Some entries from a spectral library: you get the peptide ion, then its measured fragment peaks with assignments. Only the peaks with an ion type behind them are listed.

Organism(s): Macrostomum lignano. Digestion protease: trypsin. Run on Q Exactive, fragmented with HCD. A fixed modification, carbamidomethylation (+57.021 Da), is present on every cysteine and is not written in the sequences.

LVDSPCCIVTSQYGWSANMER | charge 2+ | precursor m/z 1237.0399
133.043 (25) [imm(C(cam))]
136.076 (20) [imm(Y)]
175.119 (96) [y1+]
185.165 (84) [a2+]
203.066 (16) [internal-DS]
213.160 (40) [b2+]
230.096 (37) [internal-PC-CO]
246.126 (11) [internal-CI-CO]
258.091 (93) [internal-PC]
274.122 (16) [internal-CI]
302.134 (12) [internal-VDS]
304.162 (29) [y2+]
321.067 (11) [internal-CC]
327.112 (48) [internal-SPC-H2O]
328.187 (30) [b3+]
345.122 (14) [internal-SPC]
373.190 (12) [internal-CIV]
415.219 (21) [b4+]
418.121 (100) [internal-PCC]
434.152 (15) [internal-CCI]
435.202 (27) [y3+]
460.149 (12) [internal-DSPC]
505.151 (12) [internal-SPCC]
531.206 (76) [internal-PCCI]
549.246 (43) [y4+]
620.282 (34) [y5+]
630.274 (63) [internal-PCCIV]
707.315 (88) [y6+]
832.331 (19) [b7+]
893.393 (25) [y7+]
945.411 (14) [b8+]
950.414 (67) [y8+]
1113.479 (38) [y9+]
1241.537 (20) [y10+]
1328.569 (37) [y11+]
1429.619 (64) [y12+]
1528.686 (31) [y13+]
Match probability: 90%